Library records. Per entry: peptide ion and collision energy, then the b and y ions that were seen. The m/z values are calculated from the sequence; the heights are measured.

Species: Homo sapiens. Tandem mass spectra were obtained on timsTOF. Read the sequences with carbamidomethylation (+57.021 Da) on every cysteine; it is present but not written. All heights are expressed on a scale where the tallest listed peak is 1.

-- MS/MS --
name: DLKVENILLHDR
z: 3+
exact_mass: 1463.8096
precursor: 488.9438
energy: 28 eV
290.146 = 0.396 y2
427.205 = 1.000 y3
456.282 = 0.549 b4
463.271 = 0.299 b8++
540.289 = 0.927 y4
554.809 = 0.823 y9++
585.324 = 0.281 b5
588.343 = 0.457 b10++
618.857 = 0.787 y10++
653.373 = 0.598 y5
699.367 = 0.561 b6
766.457 = 0.067 y6
812.451 = 0.372 b7
880.500 = 0.665 y7
1009.543 = 0.311 y8
1108.611 = 0.342 y9

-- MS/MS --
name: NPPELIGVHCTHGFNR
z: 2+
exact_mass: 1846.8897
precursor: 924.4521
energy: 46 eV
309.156 = 0.688 b3
493.252 = 1.000 y4
551.282 = 0.753 b5
630.311 = 0.365 y5
664.366 = 0.581 b6
731.358 = 0.333 y6
820.456 = 0.720 b8
891.389 = 0.538 y7
957.515 = 0.505 b9
1028.448 = 0.548 y8
1117.546 = 0.247 b10
1127.516 = 0.204 y9
1184.538 = 0.538 y10
1539.749 = 0.258 y13

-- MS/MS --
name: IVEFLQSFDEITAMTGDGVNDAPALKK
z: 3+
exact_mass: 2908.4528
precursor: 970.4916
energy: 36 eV
489.271 = 0.602 b4
602.355 = 0.968 b5
643.341 = 0.742 y13++
730.413 = 0.807 b6
1012.579 = 1.000 y10
1090.531 = 0.495 y21++
1154.560 = 0.720 y22++
1184.627 = 0.462 y12

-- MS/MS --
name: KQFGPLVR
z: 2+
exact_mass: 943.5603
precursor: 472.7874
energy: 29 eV
257.161 = 0.253 b2
484.324 = 0.835 y4
541.346 = 0.771 y5
671.388 = 0.229 b6
688.414 = 1.000 y6
816.473 = 0.853 y7

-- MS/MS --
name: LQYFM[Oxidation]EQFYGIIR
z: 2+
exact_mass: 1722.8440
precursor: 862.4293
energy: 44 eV
175.119 = 0.845 y1
401.287 = 0.141 y3
405.213 = 0.774 b3
458.309 = 0.774 y4
552.282 = 0.774 b4
621.372 = 0.859 y5
768.440 = 0.916 y6
828.360 = 0.930 b6
896.499 = 1.000 y7
1025.542 = 0.718 y8
1172.577 = 0.817 y9
1319.645 = 0.437 y10

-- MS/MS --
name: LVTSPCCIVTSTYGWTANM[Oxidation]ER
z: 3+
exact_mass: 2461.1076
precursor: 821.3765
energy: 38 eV
565.240 = 0.455 y4
572.248 = 0.648 y9++
636.277 = 0.511 y5
737.325 = 0.875 y6
818.354 = 0.352 b7
923.404 = 0.227 y7
980.425 = 0.545 y8
1030.506 = 1.000 b9

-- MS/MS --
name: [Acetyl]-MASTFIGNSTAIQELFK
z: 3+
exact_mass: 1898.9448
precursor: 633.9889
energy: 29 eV
389.229 = 1.000 y6++
407.265 = 0.722 y3
664.366 = 0.931 y5
777.451 = 0.736 y6
848.488 = 0.722 y7
949.535 = 0.736 y8
1036.567 = 0.806 y9